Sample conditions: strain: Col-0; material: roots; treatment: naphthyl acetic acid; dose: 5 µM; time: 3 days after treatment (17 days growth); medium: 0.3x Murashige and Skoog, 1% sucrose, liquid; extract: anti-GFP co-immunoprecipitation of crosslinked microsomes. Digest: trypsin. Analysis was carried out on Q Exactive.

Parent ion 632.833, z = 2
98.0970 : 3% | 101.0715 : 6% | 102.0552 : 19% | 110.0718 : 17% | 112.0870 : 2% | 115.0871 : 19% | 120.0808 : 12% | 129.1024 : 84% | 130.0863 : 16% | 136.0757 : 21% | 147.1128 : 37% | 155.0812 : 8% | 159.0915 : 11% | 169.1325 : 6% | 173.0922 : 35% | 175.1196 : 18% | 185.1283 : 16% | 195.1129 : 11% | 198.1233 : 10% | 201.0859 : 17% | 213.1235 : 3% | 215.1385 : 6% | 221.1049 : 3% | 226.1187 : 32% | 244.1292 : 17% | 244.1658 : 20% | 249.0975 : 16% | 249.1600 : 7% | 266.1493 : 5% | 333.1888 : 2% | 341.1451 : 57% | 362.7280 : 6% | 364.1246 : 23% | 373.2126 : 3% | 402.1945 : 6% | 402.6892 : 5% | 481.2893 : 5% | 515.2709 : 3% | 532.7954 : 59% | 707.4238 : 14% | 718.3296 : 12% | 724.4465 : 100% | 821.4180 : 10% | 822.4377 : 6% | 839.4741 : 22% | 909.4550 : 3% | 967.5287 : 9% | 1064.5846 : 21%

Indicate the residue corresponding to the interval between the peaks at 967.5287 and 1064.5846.
The gap is 97.0559, which matches proline (P), residue mass 97.0528.

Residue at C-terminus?
K (lysine).

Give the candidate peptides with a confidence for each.
AEPQDPIRNPK (confidence 99%)

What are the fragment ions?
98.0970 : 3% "none" | 101.0715 : 6% "imm(Q)" | 102.0552 : 19% "imm(E)" | 110.0718 : 17% "none" | 112.0870 : 2% "imm(R-NH3)" | 115.0871 : 19% "none" | 120.0808 : 12% "none" | 129.1024 : 84% "y1-H2O" | 130.0863 : 16% "y1-NH3" | 136.0757 : 21% "none" | 147.1128 : 37% "y1" | 155.0812 : 8% "none" | 159.0915 : 11% "none" | 169.1325 : 6% "none" | 173.0922 : 35% "a2" | 175.1196 : 18% "none" | 185.1283 : 16% "none" | 195.1129 : 11% "none" | 198.1233 : 10% "int. PQ-CO" | 201.0859 : 17% "b2" | 213.1235 : 3% "none" | 215.1385 : 6% "none" | 221.1049 : 3% "none" | 226.1187 : 32% "int. PQ" | 244.1292 : 17% "none" | 244.1658 : 20% "y2" | 249.0975 : 16% "none" | 249.1600 : 7% "none" | 266.1493 : 5% "none" | 333.1888 : 2% "none" | 341.1451 : 57% "int. PQD" | 362.7280 : 6% "y6++" | 364.1246 : 23% "none" | 373.2126 : 3% "none" | 402.1945 : 6% "none" | 402.6892 : 5% "none" | 481.2893 : 5% "int. PIRN" | 515.2709 : 3% "none" | 532.7954 : 59% "y9++" | 707.4238 : 14% "y6-NH3" | 718.3296 : 12% "none" | 724.4465 : 100% "y6" | 821.4180 : 10% "none" | 822.4377 : 6% "none" | 839.4741 : 22% "y7" | 909.4550 : 3% "none" | 967.5287 : 9% "y8" | 1064.5846 : 21% "y9"

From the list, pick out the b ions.
b2.